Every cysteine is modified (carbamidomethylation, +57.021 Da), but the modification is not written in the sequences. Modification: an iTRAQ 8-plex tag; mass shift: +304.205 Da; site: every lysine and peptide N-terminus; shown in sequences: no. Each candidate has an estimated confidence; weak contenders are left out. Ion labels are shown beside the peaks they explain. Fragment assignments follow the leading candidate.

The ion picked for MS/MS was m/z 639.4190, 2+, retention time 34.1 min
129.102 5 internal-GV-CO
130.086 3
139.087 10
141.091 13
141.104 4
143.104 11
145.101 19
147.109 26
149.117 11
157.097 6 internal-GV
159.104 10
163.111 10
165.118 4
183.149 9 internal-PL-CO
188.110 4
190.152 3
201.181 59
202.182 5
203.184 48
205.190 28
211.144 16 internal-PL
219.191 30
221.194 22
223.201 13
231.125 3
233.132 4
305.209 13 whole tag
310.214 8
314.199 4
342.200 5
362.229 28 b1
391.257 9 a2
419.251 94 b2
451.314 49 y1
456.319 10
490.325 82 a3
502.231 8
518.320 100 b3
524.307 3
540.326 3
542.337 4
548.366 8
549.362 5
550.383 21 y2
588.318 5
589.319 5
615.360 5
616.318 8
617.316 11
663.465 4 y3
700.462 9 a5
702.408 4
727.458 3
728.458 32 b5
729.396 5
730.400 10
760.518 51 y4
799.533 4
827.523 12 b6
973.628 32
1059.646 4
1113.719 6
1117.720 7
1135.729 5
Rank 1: GGVPLVK
Match confidence: confident, 99%
Runners-up: none close
Chemical formula: C45[13C]14H104N14[15N]2O14; Intensity explained: 51%; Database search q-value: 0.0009; Order not shown by the fragments: none

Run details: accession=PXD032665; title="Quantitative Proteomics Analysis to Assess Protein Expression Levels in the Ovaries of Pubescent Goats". The sample was sourced from Capra hircus. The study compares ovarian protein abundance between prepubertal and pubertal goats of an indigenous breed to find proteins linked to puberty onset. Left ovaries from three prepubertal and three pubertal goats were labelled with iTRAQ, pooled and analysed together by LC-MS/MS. Recorded for this sample: strain: Anhui white goat; material: ovary; itraq mix: prepubertal and pubertal ovaries. Protease: trypsin. The peptides were measured on Q Exactive HF.